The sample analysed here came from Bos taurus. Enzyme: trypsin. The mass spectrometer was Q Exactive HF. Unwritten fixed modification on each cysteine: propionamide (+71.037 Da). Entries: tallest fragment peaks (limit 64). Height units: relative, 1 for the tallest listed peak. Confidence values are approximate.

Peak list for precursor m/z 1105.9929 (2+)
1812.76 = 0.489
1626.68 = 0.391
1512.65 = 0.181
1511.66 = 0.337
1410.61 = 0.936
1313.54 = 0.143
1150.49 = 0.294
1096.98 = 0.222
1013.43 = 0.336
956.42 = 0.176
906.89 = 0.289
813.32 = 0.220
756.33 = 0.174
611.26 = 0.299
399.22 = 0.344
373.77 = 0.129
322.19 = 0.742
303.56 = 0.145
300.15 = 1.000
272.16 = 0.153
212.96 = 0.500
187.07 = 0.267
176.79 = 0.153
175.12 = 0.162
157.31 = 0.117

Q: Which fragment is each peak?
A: y1 = 175.12 | b2 = 187.07 | a3 = 272.16 | b3 = 300.15 | y2 = 322.19 | b4 = 399.22 | y4 = 611.26 | y12 2+ = 756.33 | y6 = 813.32 | y14 2+ = 906.89 | y15 2+ = 956.42 | y8 = 1013.43 | precursor-H2O 2+ = 1096.98 | y9 = 1150.49 | y11 = 1410.61 | y12 = 1511.66 | y13 = 1626.68 | y14 = 1812.76

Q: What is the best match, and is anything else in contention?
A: DALVWDTPYHTVSDCDFR (99%)

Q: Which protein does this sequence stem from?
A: Acetyl-coenzyme A synthetase (ACSS1, A4FUC5), residues 65 to 82 (shared; other genes: 1).

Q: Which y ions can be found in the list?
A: y1, y2, y4, y6, y8, y9, y11, y12, y13, y14 and y15.

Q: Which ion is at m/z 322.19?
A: At m/z 322.19 the ion is y2, which denotes the last 2 residues (FR), charge 1+.